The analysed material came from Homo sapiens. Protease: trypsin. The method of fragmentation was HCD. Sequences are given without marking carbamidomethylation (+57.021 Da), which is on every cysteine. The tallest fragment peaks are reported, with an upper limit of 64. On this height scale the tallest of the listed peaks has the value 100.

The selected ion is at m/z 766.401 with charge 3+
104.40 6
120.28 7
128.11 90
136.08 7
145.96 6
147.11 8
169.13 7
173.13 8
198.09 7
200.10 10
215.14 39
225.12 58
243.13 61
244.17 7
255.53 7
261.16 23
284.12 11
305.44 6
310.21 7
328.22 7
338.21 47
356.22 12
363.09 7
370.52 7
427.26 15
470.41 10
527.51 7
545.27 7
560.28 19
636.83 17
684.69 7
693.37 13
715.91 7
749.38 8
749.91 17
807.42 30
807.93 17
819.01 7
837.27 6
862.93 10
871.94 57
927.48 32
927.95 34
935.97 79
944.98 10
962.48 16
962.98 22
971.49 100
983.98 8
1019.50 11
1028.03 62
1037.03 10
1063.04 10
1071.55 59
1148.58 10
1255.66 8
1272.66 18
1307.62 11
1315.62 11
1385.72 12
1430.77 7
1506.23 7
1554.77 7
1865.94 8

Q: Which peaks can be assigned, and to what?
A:
- a1, 128.11
- y1, 147.11
- AQ internal, 200.10
- a2, 215.14
- b2-H2O, 225.12
- b2, 243.13
- y2, 261.16
- a3, 328.22
- b3-H2O, 338.21
- b3, 356.22
- b4, 427.26
- y5, 560.28
- y11^2, 636.83
- y12^2, 693.37
- y13^2, 749.91
- y14^2, 807.42
- y15-H2O^2, 862.93
- y15^2, 871.94
- y16-NH3^2, 927.48
- y16^2, 935.97
- y17-H2O^2, 962.48
- y17-NH3^2, 962.98
- y17^2, 971.49
- y18^2, 1028.03
- y19-NH3^2, 1063.04
- y9, 1071.55
- y11, 1272.66
- y12, 1385.72

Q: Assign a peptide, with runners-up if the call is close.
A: (+42.01)-LSLAQEDLISNRNQIGNQNK (99%)

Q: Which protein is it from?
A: Early endosome antigen 1 (EEA1, Q15075), residues 1056 to 1075.

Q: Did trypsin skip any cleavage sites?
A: No cut occurred after R12, so the count is 1.

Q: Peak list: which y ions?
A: y1, y2, y5, y9, y11, y12, y13, y14, y15, y16, y17 and y18.

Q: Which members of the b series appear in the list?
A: b2, b3 and b4.